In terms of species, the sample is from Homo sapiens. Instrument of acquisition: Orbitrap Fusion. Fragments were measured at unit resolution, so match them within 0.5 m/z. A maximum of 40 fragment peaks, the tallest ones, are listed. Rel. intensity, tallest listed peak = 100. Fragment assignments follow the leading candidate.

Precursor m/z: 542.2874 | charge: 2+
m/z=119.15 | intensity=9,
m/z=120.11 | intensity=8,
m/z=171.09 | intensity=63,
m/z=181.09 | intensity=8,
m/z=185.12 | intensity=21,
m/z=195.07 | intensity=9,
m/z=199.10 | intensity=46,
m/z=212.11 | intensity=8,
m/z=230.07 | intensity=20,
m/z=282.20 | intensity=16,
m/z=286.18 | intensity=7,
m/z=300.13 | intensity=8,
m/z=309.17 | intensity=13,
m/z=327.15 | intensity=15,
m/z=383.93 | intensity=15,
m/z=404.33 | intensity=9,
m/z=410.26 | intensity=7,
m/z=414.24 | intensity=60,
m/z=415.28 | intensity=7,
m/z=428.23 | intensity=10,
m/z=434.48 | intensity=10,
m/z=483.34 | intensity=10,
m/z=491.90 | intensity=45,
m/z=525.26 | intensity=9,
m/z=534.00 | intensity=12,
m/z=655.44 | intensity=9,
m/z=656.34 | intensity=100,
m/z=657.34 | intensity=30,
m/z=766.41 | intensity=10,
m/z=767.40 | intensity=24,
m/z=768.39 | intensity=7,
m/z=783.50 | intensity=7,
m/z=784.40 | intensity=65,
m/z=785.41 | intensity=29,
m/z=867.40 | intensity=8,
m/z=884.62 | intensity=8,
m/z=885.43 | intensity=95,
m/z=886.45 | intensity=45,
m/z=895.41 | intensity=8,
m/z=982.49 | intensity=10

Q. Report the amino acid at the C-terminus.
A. It is arginine (R).

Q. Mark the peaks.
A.
mz,ion
171.09,a2
181.09,b2-H2O
185.12,y1
199.10,b2
282.20,b3-H2O
286.18,y2
300.13,b3
383.93,y7-H2O^2
410.26,b4-H2O
414.24,y4
415.28,y4 M+1
428.23,b4
491.90,y9^2
525.26,y5-H2O
656.34,y6
657.34,y6 M+1
766.41,y7-H2O
767.40,y7-NH3
768.39,y7-NH3 M+1
784.40,y7
785.41,y7 M+1
867.40,y8-H2O
885.43,y8
886.45,y8 M+1
982.49,y9

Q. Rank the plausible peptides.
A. TPTQLEGATR(+10.01) (prob. 99%)

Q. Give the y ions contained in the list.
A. y1, y2, y4, y6, y7, y8 and y9.